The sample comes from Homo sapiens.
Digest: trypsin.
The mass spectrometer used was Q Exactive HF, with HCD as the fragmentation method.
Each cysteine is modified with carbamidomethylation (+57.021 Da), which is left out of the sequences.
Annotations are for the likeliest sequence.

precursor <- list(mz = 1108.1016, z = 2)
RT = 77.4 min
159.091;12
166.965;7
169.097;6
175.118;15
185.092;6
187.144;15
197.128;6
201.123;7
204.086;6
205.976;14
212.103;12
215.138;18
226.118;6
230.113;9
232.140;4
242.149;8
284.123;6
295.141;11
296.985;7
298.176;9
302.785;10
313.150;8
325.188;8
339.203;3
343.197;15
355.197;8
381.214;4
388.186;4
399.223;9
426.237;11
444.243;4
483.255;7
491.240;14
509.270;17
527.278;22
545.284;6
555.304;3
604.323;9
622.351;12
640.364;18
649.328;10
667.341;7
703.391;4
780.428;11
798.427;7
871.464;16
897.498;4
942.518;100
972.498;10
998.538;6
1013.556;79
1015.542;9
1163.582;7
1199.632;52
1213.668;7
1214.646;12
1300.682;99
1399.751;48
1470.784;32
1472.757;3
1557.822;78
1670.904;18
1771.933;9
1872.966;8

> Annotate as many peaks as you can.
m/z 175.118: y1 +R
m/z 232.140: y2 +G
m/z 491.240: y5 +GMA
m/z 604.323: y6 +L
m/z 703.391: y7 +V
m/z 942.518: y10 +PAA
m/z 1013.556: y11 +A
m/z 1199.632: y12 +W
m/z 1300.682: y13 +T
m/z 1399.751: y14 +V
m/z 1470.784: y15 +A
m/z 1557.822: y16 +S
m/z 1670.904: y17 +I
m/z 215.138: b2 +TL
m/z 343.197: b3 +Q
m/z 444.243: b4 +T
m/z 197.128: b2-H2O
m/z 325.188: b3-H2O
m/z 426.237: b4-H2O
m/z 527.278: b5-H2O
m/z 640.364: b6-H2O
m/z 798.427: b8-H2O
m/z 897.498: b9-H2O
m/z 187.144: a2
m/z 169.097: internal AP
m/z 201.123: internal IS
m/z 212.103: internal QT-H2O
m/z 230.113: internal QT
m/z 242.149: internal LQ
m/z 339.203: internal PAAV
m/z 159.091: imm. W

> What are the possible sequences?
TLQTTISAVTWAPAAVLGMAGR, 99%

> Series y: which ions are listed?
y1, y2, y5, y6, y7, y10, y11, y12, y13, y14, y15, y16 and y17.